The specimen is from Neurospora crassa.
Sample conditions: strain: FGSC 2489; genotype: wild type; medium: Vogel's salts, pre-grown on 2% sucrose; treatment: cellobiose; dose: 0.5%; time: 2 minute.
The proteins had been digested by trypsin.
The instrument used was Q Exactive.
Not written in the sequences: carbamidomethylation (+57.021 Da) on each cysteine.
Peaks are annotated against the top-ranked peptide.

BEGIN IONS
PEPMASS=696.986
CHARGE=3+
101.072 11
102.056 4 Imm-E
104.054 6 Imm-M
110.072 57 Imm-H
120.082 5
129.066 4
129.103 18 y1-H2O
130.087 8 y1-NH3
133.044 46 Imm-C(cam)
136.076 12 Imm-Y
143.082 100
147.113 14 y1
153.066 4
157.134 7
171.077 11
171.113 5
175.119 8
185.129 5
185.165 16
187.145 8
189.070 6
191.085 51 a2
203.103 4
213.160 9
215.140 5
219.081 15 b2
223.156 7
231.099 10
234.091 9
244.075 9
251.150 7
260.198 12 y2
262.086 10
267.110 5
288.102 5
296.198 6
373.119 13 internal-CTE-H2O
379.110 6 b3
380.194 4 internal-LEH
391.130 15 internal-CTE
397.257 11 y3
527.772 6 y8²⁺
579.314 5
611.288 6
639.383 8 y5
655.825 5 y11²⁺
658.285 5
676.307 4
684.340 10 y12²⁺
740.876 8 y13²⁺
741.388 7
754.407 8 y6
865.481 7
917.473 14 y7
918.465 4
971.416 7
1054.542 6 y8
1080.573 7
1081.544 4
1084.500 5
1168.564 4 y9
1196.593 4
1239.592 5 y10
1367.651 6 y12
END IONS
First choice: SMCTELGAANHYDLEHLK, 99%
Calculated monoisotopic mass: 2087.9405 Da; Explained intensity: 52%; Backbone bonds with an ion: 14 of 17